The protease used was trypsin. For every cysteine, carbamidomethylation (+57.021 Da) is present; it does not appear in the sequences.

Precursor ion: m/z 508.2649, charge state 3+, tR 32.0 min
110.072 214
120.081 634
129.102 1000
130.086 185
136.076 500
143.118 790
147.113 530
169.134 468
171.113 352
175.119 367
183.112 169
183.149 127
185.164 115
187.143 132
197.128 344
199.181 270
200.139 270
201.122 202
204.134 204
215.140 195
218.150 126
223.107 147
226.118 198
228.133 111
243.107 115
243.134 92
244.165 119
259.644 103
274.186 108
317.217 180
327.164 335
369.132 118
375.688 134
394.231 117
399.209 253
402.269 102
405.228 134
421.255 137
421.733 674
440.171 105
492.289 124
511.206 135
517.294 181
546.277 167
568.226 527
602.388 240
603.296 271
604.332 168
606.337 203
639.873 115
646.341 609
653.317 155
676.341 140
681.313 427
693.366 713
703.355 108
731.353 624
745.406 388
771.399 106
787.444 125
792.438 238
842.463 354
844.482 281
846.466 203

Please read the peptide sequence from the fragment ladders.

At charge 3+, a precursor m/z of 508.2649 gives a neutral mass of 1521.773 Da.

y ladder, starting at 19.018 for water plus a proton, read from the C-terminus:
y1 175.119: +156.101 = R
y2 274.186: +99.067 = V
y3 421.255: +147.069 = F
y4 492.289: +71.034 = A
y5 606.337: +114.048 = N
y6 693.366: +87.029 = S
y7 792.438: +99.072 = V
The whole peptide (MH+) lies 730.34 above the last y ion, matching a gap, left open

Series: b; read from: N-terminus; start: a proton (1.007):
b 399.209: +398.202 = a gap, left open
b 546.277: +147.068 = F
b 603.296: +57.019 = G
b 731.353: +128.057 = Q

Together the steps give {398.202}FGQVSNAFVR, with each open stretch written as its mass.

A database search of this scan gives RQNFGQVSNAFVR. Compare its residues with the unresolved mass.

RQN weighs 398.203, for the gap of 398.202.
Its calculated mass is 1521.780 Da, and the precursor gives 1521.773.

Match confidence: 99%
Peak annotations:
120.081 imm. F
175.119 y1+
274.186 y2+
399.209 b3+
421.255 y3+
492.289 y4+
546.277 b4+
603.296 b5+
606.337 y5+
676.341 y6-NH3+
693.366 y6+
731.353 b6+
792.438 y7+